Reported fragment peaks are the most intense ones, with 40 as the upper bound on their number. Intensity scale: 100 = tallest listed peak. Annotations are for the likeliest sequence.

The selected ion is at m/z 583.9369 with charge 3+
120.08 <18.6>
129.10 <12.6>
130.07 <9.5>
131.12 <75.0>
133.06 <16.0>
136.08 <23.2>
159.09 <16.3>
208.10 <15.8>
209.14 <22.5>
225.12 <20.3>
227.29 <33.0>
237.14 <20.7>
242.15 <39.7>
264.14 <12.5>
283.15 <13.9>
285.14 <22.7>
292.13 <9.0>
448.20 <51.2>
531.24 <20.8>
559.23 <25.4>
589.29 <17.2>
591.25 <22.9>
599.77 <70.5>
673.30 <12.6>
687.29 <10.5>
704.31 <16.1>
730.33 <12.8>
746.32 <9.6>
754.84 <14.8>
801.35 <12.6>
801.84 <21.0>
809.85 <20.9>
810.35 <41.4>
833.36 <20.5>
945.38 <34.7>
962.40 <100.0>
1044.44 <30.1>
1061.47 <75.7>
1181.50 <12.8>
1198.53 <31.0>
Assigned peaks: 133.06: y1 +N; 589.29: y4 +RNW; 704.31: y5 +D; 833.36: y6 +E; 962.40: y7 +E; 1061.47: y8 +V; 531.24: y8^2; 1198.53: y9 +H; 599.77: y9^2; 673.30: y10^2 +F; 754.84: y11^2 +Y; 242.15: b2 +LQ; 687.29: y5-NH3; 945.38: y7-NH3; 1044.44: y8-NH3; 1181.50: y9-NH3; 591.25: y9-NH3^2; 746.32: y11-NH3^2; 809.85: y12-H2O^2; 810.35: y12-NH3^2; 225.12: b2-NH3; 209.14: HV-CO internal; 237.14: HV internal; 264.14: QY-CO internal; 285.14: FH internal; 292.13: QY internal; 448.20: YFH internal; 120.08: Imm-F; 136.08: Imm-Y; 159.09: Imm-W
Rank 1: LQYFHVEEDRNWN
Probability correct: 99%
Chemical formula: C79H108N22O24
Explained intensity: 78%
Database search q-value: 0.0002
Residues the ladder does not order: L1-Q2, R10-W12

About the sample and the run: The origin of the sample is Arabidopsis thaliana. Conditions of this sample: strain: Col-0; material: seedlings, 7-day-old; extract: streptavidin pull-down of biotinylated proteins, on-bead trypsin digest. Protease: trypsin. Acquisition details: instrument Orbitrap Exploris 480, fragmentation HCD.